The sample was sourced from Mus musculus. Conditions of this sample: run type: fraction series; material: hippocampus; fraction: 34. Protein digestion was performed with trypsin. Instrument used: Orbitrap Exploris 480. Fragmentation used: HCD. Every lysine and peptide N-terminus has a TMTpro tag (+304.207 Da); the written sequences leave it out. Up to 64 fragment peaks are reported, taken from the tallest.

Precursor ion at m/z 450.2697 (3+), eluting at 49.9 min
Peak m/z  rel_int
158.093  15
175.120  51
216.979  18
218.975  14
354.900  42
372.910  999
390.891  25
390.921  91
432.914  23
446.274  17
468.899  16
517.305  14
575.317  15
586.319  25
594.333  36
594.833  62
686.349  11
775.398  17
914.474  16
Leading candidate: LRAEEASLR - highly likely
Modified residues: only the fixed ones | Error: +5.8 ppm | Bonds covered: 4 of 8 | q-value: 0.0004 | Organism: Mus musculus | Measured neutral mass: 1347.787 Da | Residues the ladder does not order: L1-R2, A3-E4, A6-L8
Fragment assignments:
158.09,y1-NH3
175.12,y1
446.27,y4
575.32,y5
686.35,y6-H2O
775.40,y7
914.47,y8-NH3